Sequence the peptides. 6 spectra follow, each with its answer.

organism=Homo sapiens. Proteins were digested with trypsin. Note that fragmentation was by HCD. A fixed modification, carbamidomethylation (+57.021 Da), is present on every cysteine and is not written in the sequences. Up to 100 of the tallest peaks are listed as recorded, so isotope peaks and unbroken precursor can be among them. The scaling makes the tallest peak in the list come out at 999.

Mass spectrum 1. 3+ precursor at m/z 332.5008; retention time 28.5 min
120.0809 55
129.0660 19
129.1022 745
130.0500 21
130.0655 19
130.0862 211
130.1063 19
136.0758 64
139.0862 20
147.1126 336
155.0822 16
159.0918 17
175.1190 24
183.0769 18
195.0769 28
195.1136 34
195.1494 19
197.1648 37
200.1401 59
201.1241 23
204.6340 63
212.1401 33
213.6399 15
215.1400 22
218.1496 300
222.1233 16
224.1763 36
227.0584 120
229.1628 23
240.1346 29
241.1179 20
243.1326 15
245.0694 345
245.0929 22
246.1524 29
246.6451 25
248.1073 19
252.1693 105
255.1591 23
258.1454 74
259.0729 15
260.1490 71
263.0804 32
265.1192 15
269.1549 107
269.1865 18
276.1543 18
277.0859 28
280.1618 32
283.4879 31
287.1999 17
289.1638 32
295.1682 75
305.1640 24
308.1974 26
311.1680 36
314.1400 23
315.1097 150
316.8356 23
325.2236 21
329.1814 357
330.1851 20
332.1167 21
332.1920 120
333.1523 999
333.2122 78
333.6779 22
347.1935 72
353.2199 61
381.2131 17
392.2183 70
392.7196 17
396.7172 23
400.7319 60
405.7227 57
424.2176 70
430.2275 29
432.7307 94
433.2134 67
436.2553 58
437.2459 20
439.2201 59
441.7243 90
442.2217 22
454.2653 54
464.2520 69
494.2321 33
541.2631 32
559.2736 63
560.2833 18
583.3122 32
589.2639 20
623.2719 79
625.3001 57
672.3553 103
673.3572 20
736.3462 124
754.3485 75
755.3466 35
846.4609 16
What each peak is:
129.1022: y1-H2O
130.0862: y1-NH3
147.1126: y1
200.1401: y2-H2O
201.1241: y2-NH3
218.1496: y2
311.1680: prec-CH4SO+++
329.1814: y3-H2O
330.1851: y3-H2O M+1
347.1935: y3
400.7319: y7-CH4SO++
424.2176: y7-NH3++
430.2275: y4-CH4SO
432.7307: y7++
494.2321: y4
559.2736: y5-CH4SO
623.2719: y5
672.3553: y6-CH4SO
673.3572: y6-CH4SO M+1
736.3462: y6
Top hit: MKLEM[+15.9949]EAK
Assignment confidence: 99%
Runners-up: n/a
From protein: Unconventional myosin-VI (MYO6, Q9UM54)

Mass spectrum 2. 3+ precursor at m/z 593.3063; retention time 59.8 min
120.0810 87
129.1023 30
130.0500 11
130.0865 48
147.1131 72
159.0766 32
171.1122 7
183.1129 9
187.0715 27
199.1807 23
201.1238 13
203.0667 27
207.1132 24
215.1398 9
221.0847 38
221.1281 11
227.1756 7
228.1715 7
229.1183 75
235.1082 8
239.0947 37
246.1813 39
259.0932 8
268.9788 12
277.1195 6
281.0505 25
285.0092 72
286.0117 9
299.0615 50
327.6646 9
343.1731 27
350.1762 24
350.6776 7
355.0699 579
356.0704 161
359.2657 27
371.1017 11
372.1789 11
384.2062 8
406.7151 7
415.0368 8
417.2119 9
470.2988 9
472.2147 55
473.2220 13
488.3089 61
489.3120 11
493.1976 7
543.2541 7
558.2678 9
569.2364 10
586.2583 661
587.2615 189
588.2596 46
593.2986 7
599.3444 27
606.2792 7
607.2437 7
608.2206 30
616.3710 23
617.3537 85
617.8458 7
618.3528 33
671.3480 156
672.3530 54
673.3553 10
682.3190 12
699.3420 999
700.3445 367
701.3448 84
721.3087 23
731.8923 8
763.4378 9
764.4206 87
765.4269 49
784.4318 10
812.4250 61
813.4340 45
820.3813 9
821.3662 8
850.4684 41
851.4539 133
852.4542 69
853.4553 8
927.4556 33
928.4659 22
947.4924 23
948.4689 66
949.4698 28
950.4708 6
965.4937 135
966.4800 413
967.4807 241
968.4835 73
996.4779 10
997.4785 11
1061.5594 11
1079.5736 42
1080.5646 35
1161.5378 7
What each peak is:
120.0810: imm. F
129.1023: y1-H2O
130.0865: y1-NH3
147.1131: y1
159.0766: int(DA-CO)
187.0715: int(DA)
199.1807: int(LI-CO)
201.1238: int(ID-CO)
203.0667: int(DS)
207.1132: int(SF-CO)
227.1756: int(LI)
228.1715: y2-H2O
229.1183: int(ID)
235.1082: int(SF)
246.1813: y2
259.0932: int(Q[+0.9840]E)
277.1195: int(FQ[+0.9840])
343.1731: b3
350.1762: b6++
350.6776: b6++ M+1
359.2657: y3
372.1789: int(Q[+0.9840]EI)
406.7151: b7++
470.2988: y4-H2O
472.2147: b4
473.2220: b4 M+1
488.3089: y4
489.3120: y4 M+1
493.1976: int(SFQ[+0.9840]E)
558.2678: a5
569.2364: b5-NH3
586.2583: b5
587.2615: b5 M+1
588.2596: b5 M+2
599.3444: y5-H2O
617.3537: y5
618.3528: y5 M+1
671.3480: a6
672.3530: a6 M+1
673.3553: a6 M+2
682.3190: b6-NH3
699.3420: b6
700.3445: b6 M+1
701.3448: b6 M+2
764.4206: y6
765.4269: y6 M+1
784.4318: a7
812.4250: b7
813.4340: b7 M+1
851.4539: y7
852.4542: y7 M+1
853.4553: y7 M+2
927.4556: b8
928.4659: b8 M+1
948.4689: y8-H2O
949.4698: y8-H2O M+1
950.4708: y8-H2O M+2
966.4800: y8
967.4807: y8 M+1
968.4835: y8 M+2
996.4779: b9-H2O
997.4785: b9-H2O M+1
1061.5594: y9-H2O
1079.5736: y9
Top hit: RDAENLIDSFQ[+0.9840]EIVK
Assignment confidence: 90%
Runners-up: n/a
From protein: Progonadoliberin-1 (GNRH1, P01148)

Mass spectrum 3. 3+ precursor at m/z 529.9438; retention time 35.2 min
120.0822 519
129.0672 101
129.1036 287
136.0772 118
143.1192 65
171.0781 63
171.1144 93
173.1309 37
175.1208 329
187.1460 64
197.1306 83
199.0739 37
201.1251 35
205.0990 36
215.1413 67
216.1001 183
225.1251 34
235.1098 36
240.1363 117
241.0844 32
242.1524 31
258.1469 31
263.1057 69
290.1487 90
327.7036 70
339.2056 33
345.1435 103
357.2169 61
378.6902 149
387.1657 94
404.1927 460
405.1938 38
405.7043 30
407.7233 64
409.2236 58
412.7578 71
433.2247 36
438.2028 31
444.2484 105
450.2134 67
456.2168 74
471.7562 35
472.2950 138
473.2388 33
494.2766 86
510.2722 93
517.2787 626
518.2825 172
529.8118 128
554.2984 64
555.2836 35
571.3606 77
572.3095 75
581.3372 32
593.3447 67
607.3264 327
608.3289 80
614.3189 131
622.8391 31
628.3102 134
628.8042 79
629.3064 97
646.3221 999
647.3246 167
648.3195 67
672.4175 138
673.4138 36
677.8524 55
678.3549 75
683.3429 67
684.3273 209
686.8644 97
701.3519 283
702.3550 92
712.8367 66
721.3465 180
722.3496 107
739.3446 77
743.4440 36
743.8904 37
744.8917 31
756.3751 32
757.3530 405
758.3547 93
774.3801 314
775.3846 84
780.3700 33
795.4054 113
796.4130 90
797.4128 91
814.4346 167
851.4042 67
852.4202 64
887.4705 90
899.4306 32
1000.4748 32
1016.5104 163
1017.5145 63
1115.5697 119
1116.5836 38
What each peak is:
175.1208: y1
199.0739: b2-NH3
216.1001: b2
240.1363: int(EK-H2O)
242.1524: int(LQ)
258.1469: int(EK)
290.1487: y2
339.2056: int(EKV-H2O)
345.1435: b3
357.2169: int(EKV)
378.6902: y6-H2O++
387.1657: y3-NH3
404.1927: y3
405.1938: y3 M+1
407.7233: b7++
456.2168: b4-NH3
471.7562: b8++
473.2388: b4
517.2787: y4
518.2825: y4 M+1
554.2984: b5-H2O
555.2836: b5-NH3
572.3095: b5
628.3102: y5-H2O
646.3221: y5
647.3246: y5 M+1
677.8524: y11-H2O++
678.3549: y11-NH3++
683.3429: b6-H2O
684.3273: b6-NH3
686.8644: y11++
701.3519: b6
702.3550: b6 M+1
743.8904: y12++
756.3751: y6-H2O
757.3530: y6-NH3
758.3547: y6-NH3 M+1
774.3801: y6
775.3846: y6 M+1
797.4128: b7-NH3
814.4346: b7
887.4705: y7
1016.5104: y8
1017.5145: y8 M+1
Top hit: TNEKVELQELNDR
Assignment confidence: 90%
Runners-up: n/a

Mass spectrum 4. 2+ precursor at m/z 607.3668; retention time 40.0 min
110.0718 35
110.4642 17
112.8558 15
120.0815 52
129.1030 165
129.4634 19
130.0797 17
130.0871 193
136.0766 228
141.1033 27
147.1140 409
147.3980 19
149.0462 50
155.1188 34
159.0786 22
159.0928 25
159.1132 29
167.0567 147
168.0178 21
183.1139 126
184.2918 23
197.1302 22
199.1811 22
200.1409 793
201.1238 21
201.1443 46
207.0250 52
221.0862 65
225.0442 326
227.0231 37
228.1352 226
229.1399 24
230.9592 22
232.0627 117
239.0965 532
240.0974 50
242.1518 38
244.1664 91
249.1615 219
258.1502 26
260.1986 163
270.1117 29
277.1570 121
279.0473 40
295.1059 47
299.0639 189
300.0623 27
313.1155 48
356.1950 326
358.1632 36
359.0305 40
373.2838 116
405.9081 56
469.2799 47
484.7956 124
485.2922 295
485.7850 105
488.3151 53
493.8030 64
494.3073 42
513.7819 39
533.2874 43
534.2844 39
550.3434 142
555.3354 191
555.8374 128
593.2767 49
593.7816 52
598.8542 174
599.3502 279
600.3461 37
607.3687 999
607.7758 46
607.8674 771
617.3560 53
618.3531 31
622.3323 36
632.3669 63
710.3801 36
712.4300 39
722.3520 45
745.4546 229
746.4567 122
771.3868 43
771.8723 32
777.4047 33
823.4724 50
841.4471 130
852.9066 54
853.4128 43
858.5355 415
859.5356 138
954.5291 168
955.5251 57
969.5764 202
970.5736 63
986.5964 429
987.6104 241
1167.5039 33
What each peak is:
129.1030: y1-H2O
130.0871: y1-NH3
147.1140: y1
200.1409: a2
201.1443: a2 M+1
228.1352: b2
229.1399: b2 M+1
242.1518: int(IQ)
260.1986: y2
356.1950: b3
358.1632: int(EDL)
373.2838: y3
469.2799: b4
484.7956: y8-H2O++
485.2922: y8-NH3++
488.3151: y4
493.8030: y8++
494.3073: y8++ M+1
550.3434: y9++
598.8542: prec-NH3++
599.3502: y5-H2O
607.3687: prec++
607.8674: prec++ M+1
617.3560: y5
745.4546: y6
746.4567: y6 M+1
841.4471: b7
858.5355: y7
859.5356: y7 M+1
954.5291: b8
955.5251: b8 M+1
969.5764: y8-NH3
970.5736: y8-NH3 M+1
986.5964: y8
Top hit: NIQIKEDLIK
Assignment confidence: 99%
Runners-up: n/a
From protein: Myomegalin (PDE4DIP, Q5VU43)

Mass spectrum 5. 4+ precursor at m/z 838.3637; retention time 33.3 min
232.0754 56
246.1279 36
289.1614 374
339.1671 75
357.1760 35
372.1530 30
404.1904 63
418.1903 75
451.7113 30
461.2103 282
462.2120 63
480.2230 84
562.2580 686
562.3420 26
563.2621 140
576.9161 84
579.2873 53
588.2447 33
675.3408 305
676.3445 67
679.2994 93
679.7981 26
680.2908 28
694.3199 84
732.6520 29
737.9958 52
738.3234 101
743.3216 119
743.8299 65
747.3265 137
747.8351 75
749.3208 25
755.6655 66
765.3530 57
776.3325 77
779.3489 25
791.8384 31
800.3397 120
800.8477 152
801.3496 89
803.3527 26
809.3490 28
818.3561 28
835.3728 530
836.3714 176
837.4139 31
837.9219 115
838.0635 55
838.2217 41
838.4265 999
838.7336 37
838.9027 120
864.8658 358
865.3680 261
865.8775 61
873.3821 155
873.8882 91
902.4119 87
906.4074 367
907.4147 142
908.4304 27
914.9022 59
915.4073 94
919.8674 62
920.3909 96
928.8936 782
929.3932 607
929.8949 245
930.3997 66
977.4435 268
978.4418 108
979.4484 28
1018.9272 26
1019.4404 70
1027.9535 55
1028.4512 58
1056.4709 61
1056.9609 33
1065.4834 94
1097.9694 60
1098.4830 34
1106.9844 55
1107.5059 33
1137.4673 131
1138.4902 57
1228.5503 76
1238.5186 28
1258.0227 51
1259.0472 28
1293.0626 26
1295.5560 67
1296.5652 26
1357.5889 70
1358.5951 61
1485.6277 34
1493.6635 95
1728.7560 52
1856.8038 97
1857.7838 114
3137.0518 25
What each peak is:
232.0754: int(CA)
289.1614: y2
357.1760: int(PTGT)
372.1530: int(EQN)
404.1904: y3
418.1903: y7++
451.7113: b9++
461.2103: y4
462.2120: y4 M+1
480.2230: b5
562.2580: y5
563.2621: y5 M+1
576.9161: b15+++
579.2873: b6
588.2447: int(PTGTCA)
675.3408: y6
676.3445: y6 M+1
679.2994: b12++
679.7981: b12++ M+1
694.3199: b7
738.3234: b20+++
743.3216: b13++
743.8299: b13++ M+1
747.3265: y14++
747.8351: y14++ M+1
765.3530: b8
791.8384: b14-NH3++
800.3397: b14++
800.8477: b14++ M+1
801.3496: b14++ M+2
818.3561: y7-NH3
835.3728: y7
836.3714: y7 M+1
864.8658: b15++
865.3680: b15++ M+1
865.8775: b15++ M+2
902.4119: b9
906.4074: y8
907.4147: y8 M+1
920.3909: b16-NH3++
928.8936: b16++
929.3932: b16++ M+1
929.8949: b16++ M+2
930.3997: b16++ M+3
977.4435: y9
978.4418: y9 M+1
979.4484: y9 M+2
1018.9272: b18-H2O++
1019.4404: b18-NH3++
1027.9535: b18++
1028.4512: b18++ M+1
1056.4709: b19++
1065.4834: b10
1097.9694: b20-H2O++
1106.9844: b20++
1137.4673: y10
1228.5503: b11
1238.5186: y11
1258.0227: b23++
1293.0626: y22++
1295.5560: y12
1296.5652: y12 M+1
1357.5889: b12
1358.5951: b12 M+1
1485.6277: b13
1493.6635: y14
1728.7560: b15
1856.8038: b16
Top hit: AAEAHVDAHYYEQNEQPTGTCAACITGDNR selected as M+1
Assignment confidence: 90%
Runners-up: n/a
From protein: Adenosine kinase (ADK, P55263)

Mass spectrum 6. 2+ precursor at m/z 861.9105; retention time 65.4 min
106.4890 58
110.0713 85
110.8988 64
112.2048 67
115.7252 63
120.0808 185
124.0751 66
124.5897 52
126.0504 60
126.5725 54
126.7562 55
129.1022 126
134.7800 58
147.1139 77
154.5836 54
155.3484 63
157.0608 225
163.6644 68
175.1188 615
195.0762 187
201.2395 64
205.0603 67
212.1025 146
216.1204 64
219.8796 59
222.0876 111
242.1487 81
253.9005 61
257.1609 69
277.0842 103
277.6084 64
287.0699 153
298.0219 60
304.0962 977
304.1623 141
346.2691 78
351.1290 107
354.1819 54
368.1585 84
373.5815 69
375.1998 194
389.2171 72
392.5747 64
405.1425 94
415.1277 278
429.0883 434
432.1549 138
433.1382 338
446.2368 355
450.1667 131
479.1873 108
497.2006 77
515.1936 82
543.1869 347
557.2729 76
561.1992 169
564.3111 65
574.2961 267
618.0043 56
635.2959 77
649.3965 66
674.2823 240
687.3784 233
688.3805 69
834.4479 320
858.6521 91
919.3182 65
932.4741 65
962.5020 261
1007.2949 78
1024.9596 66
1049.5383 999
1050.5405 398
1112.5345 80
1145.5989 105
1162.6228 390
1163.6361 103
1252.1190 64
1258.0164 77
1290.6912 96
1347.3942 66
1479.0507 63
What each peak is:
120.0808: imm. F
175.1188: y1
242.1487: int(QI)
287.0699: b2-NH3
304.0962: b2
304.1623: y2
375.1998: y3
389.2171: int(QFL)
405.1425: a3
415.1277: b3-H2O
433.1382: b3
446.2368: y4
543.1869: b4-H2O
557.2729: y5-NH3
561.1992: b4
574.2961: y5
674.2823: b5
687.3784: y6
688.3805: y6 M+1
834.4479: y7
962.5020: y8
1049.5383: y9
1050.5405: y9 M+1
1145.5989: y10-NH3
1162.6228: y10
1163.6361: y10 M+1
1290.6912: y11
Top hit: [+43.0058]-Q[+0.9840]MEQISQFLQAAER
Assignment confidence: 99%
Runners-up: n/a
From protein: Transgelin-2 (TAGLN2, P37802)